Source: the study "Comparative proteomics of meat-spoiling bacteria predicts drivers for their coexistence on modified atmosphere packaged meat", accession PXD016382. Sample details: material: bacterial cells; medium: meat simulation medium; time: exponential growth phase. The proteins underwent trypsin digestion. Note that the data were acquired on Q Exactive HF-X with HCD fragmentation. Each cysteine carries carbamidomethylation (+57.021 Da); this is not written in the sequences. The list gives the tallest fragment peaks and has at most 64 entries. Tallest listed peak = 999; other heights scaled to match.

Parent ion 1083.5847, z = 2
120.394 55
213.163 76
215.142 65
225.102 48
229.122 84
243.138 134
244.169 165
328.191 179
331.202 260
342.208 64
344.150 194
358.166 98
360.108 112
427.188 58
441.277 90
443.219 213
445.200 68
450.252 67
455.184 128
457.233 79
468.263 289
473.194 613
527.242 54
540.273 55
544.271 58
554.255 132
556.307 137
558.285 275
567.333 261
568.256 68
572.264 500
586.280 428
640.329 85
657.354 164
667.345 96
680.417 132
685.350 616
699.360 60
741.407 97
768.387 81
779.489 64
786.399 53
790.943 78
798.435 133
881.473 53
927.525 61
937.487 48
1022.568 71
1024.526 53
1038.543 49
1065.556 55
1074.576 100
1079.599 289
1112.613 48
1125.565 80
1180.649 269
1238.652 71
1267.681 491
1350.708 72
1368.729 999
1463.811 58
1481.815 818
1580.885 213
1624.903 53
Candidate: IEDDLVITSTGNEVIVHSPK
Probability: 0.99
Modifications: none | Elemental formula: C94H156N24O34 | Theoretical neutral mass: 2165.1216 Da | Intensity explained: 81% | Cleavages seen: 16 of 19 | Precursor neutral mass: 2165.155 Da | Stretches of unproven order: I1-E2, N12-E13, P19-K20
Marked peaks: 213.163: LV internal; 215.142: a2; 225.102: HS internal; 229.122: DL internal; 243.138: b2; 244.169: y2; 328.191: DLV internal; 331.202: y3; 342.208: EVI internal; 344.150: DDL internal; 358.166: b3; 360.108: EDD internal; 441.277: DLVI internal; 443.219: DDLV internal; 445.200: a4; 450.252: y4-H2O; 455.184: b4-H2O; 468.263: y4; 473.194: b4; 558.285: a5; 567.333: y5; 586.280: b5; 657.354: a6; 680.417: y6; 685.350: b6; 741.407: y14 2+; 779.489: y7; 790.943: y15 2+; 798.435: b7; 881.473: b8-H2O; 1022.568: y9; 1074.576: p-H2O 2+; 1079.599: y10; 1180.649: y11; 1267.681: y12; 1350.708: y13-H2O; 1368.729: y13; 1463.811: y14-H2O; 1481.815: y14; 1580.885: y15